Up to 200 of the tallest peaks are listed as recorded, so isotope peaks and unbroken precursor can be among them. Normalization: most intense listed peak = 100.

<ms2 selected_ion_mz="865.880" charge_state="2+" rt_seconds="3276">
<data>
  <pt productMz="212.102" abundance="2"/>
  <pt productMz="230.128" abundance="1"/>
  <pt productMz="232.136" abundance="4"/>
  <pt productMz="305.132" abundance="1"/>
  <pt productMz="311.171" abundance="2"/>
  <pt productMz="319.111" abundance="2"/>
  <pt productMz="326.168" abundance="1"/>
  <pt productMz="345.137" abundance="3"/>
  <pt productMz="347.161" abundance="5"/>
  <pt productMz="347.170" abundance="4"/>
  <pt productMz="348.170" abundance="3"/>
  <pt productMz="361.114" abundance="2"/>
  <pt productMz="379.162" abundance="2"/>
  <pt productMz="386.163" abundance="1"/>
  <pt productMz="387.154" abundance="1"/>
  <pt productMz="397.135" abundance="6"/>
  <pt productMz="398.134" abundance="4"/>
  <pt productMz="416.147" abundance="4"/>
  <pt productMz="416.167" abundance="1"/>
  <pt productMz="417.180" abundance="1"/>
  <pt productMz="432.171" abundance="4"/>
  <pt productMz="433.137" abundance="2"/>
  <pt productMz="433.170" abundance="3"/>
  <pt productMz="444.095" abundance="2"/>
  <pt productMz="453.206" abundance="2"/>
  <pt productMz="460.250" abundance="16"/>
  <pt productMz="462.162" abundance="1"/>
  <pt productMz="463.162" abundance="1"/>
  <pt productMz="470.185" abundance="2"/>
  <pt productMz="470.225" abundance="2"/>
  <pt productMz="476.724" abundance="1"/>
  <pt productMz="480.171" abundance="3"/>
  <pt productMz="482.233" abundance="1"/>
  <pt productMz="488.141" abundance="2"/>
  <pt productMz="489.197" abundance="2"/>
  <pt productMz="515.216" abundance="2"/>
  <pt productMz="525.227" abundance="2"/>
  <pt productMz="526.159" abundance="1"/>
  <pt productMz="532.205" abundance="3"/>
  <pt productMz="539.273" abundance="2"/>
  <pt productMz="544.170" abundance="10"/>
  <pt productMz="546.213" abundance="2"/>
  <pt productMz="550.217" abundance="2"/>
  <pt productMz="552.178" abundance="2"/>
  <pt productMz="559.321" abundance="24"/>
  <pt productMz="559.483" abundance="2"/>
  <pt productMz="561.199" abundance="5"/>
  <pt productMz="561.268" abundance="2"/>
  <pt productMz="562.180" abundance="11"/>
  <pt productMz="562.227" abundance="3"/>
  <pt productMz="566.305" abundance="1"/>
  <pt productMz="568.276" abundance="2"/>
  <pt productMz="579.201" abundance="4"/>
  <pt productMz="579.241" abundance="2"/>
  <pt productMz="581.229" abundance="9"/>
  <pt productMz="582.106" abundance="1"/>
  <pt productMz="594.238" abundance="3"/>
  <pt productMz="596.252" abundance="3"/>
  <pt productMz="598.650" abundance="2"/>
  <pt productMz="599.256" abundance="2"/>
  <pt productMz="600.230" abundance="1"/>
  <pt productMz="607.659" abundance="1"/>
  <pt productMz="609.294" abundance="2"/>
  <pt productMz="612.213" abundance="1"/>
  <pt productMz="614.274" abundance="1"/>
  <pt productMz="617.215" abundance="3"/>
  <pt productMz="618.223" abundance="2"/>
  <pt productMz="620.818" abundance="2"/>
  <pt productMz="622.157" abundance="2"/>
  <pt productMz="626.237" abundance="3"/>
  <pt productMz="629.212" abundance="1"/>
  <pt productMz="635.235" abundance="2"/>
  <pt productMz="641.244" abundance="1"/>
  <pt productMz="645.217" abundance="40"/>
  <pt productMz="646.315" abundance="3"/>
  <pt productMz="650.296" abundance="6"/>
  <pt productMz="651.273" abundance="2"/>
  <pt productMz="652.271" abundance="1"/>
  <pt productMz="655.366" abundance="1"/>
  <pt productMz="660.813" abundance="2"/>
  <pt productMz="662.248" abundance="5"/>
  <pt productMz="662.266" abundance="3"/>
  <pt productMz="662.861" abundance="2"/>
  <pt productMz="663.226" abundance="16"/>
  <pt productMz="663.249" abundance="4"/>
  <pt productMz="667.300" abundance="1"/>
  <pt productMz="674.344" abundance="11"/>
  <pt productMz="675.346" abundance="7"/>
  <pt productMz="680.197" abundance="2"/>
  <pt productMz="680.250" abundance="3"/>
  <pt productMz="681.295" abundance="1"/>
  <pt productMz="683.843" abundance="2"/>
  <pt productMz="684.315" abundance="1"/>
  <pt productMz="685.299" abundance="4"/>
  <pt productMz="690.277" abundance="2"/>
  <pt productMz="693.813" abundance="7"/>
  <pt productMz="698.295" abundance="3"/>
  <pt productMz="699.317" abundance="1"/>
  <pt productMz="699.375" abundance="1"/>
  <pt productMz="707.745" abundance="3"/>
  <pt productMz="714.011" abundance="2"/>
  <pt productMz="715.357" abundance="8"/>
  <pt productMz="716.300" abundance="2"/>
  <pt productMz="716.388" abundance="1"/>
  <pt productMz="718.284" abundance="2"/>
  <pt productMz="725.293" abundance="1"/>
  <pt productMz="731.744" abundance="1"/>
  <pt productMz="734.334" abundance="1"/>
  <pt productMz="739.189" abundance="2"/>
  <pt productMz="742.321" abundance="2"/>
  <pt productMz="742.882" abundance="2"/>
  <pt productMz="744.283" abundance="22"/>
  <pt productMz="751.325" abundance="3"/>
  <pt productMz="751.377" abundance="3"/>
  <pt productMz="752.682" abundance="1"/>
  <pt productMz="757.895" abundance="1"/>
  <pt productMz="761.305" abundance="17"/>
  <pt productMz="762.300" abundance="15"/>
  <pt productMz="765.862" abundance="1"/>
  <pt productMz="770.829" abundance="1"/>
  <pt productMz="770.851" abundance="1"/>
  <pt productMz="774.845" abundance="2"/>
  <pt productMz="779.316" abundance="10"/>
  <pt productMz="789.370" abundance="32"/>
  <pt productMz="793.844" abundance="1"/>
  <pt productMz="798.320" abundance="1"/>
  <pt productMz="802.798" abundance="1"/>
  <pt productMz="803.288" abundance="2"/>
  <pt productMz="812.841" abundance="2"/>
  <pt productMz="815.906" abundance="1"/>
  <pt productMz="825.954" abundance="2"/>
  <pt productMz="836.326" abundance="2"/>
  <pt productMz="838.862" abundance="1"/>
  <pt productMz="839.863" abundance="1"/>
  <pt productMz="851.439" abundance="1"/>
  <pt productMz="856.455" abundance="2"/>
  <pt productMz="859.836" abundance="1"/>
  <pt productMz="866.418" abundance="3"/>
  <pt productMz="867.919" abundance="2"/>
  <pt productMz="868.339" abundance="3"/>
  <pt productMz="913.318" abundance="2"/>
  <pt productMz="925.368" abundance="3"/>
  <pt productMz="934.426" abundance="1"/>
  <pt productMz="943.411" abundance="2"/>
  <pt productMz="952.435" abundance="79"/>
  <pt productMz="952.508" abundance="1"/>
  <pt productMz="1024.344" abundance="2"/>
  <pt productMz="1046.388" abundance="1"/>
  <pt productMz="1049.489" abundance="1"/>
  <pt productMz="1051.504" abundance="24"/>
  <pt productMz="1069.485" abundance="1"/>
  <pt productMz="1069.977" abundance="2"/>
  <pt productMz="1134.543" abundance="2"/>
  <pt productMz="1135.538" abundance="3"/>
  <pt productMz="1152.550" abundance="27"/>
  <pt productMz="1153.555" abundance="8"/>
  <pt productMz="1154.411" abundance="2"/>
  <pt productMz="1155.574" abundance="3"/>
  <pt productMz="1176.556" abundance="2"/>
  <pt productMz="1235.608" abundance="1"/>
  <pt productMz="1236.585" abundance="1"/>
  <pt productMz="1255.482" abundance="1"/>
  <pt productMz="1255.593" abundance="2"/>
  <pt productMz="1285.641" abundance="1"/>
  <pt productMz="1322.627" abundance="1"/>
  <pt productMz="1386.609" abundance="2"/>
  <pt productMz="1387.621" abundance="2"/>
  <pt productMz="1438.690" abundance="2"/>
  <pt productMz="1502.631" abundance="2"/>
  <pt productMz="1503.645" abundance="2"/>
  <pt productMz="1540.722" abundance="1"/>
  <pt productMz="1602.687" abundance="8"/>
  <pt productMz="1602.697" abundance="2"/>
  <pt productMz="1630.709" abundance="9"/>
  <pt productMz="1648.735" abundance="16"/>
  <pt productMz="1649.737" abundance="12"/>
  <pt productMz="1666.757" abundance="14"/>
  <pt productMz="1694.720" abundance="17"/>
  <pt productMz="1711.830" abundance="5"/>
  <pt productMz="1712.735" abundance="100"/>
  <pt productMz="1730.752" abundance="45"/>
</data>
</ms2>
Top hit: QTDSM[Oxidation]TVYDDVLDGR
Est. probability: 0.99
Other contenders: none
Modifications: oxidation on M5 | Calculated mass: 1729.7465 Da | Intensity explained: 43% | Measured neutral mass: 1729.745 Da
Fragment assignments:
232.136  y2
347.170  y3
460.250  y4
559.321  y5
674.344  y6
789.370  y7
952.435  y8
476.724  y8^2
1051.504  y9
1152.550  y10
650.296  y11^2
1386.609  y12
693.813  y12^2
751.325  y13^2
1602.697  y14
345.137  b3
432.171  b4
579.201  b5
680.250  b6
779.316  b7
934.426  y8-H2O
1134.543  y10-H2O
1135.538  y10-NH3
685.299  y12-NH3^2
742.321  y13-H2O^2
212.102  b2-H2O
561.199  b5-H2O
562.180  b5-NH3
662.248  b6-H2O
663.226  b6-NH3
761.305  b7-H2O
925.368  b8-NH3
1154.411  b10-H2O
1730.752  precursor
675.346  y6 M+1
1153.555  y10 M+1
1387.621  y12 M+1

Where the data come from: Digestion of the proteins employed trypsin. Measurements were performed with timsTOF Pro as the instrument.